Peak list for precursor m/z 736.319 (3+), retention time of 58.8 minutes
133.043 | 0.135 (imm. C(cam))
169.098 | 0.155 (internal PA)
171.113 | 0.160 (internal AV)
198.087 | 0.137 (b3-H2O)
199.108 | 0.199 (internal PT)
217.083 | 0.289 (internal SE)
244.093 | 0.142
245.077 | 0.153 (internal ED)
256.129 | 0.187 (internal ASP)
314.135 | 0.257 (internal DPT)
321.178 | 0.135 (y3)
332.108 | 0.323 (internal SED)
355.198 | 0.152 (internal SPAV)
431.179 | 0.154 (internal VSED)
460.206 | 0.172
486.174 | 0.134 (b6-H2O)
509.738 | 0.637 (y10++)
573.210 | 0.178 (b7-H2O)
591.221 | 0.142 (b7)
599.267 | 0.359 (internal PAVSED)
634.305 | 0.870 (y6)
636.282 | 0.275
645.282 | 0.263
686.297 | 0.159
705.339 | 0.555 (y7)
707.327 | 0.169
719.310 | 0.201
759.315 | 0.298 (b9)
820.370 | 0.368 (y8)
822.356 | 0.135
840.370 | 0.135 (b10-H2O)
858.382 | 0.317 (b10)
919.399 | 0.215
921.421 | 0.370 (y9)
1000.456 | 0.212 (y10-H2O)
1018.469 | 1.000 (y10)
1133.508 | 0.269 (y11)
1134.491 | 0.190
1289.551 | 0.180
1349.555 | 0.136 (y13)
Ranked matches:
* GSAC[Carbamidomethyl]GASPAVSEDPTDAPTDSSK	0.90
Molecular formula: C87H139N25O40S; Monoisotopic mass: 2205.9332 Da; Matched intensity: 80%; Cleavages seen: 10 of 22; Protein match: Transcription termination factor 1 (TTF1, R4GLV7); Measured neutral mass: 2205.935 Da

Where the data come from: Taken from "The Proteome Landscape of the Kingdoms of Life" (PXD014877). The sample: organism: Gallus gallus; fraction: high-pH fraction 7. Digest: trypsin. Spectra were recorded on Q Exactive using HCD fragmentation.